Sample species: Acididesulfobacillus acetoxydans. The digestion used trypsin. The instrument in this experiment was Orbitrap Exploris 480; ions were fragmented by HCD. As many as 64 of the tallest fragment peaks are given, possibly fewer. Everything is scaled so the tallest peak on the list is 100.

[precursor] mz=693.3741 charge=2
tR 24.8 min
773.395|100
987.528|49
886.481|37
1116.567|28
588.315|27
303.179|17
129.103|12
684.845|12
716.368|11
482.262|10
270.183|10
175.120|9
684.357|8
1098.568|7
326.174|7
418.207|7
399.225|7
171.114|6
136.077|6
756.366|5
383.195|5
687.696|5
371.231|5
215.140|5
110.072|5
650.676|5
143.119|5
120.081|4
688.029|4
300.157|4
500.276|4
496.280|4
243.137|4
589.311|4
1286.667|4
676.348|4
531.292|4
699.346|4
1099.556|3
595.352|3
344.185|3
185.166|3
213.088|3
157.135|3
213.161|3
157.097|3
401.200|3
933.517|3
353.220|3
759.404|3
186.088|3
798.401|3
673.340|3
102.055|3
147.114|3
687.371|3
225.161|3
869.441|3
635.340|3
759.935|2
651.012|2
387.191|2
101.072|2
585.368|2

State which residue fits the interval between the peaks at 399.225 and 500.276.
The spacing of 101.051 matches threonine (T), whose residue mass is 101.048.

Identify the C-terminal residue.
Arginine (R).

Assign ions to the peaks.
y1	175.12
y3	303.18
y4	418.21
y5	531.29
y6	588.32
y7	716.37
y8	773.40
y9	886.48
y10	987.53
y11	1116.57
y13	1286.67
b2	157.10
b3	270.18
b4	399.23
b5	500.28
y7-NH3	699.35
y8-NH3	756.37
y11-H2O	1098.57
y11-NH3	1099.56
b5-H2O	482.26
b6-H2O	595.35
a2	129.10
a4	371.23
int(GI-CO)	143.12
int(GI)	171.11
int(GQ)	186.09
int(TL)	215.14
int(IE)	243.14
int(GIE)	300.16
int(IET-H2O)	326.17
int(IET)	344.19
imm. Q	101.07
imm. E	102.06

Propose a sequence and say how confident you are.
VGIETLGQGIDGAR - 99%